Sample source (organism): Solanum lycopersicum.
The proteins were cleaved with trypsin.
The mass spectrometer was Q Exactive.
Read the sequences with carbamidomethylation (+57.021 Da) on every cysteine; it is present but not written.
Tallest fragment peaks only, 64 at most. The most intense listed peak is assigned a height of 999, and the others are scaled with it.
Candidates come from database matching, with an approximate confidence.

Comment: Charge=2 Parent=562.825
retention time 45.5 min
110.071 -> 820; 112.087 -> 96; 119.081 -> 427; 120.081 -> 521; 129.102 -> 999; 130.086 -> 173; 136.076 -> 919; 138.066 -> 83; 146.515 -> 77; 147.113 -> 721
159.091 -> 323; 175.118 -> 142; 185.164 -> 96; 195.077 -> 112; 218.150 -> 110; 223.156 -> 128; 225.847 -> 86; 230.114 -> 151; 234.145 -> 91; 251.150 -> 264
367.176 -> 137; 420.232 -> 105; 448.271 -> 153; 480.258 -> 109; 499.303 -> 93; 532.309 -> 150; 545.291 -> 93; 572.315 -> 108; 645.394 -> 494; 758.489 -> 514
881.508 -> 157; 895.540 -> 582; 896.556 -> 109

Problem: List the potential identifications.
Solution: TQHLLSLGGAK
Estimated probability: 0.99

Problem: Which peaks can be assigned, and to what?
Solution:
110.071  immonium H
129.102  y1-H2O
130.086  y1-NH3
147.113  y1
218.150  y2
223.156  internal-HL-CO
230.114  b2
251.150  internal-HL
367.176  b3
448.271  y9(2+)
480.258  b4
532.309  y6
645.394  y7
758.489  y8
895.540  y9

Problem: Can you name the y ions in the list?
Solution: y1, y2, y6, y7, y8 and y9.

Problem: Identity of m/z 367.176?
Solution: m/z: 367.176 | Ion: b3 | Description: the first 3 residues (TQH), charge 1+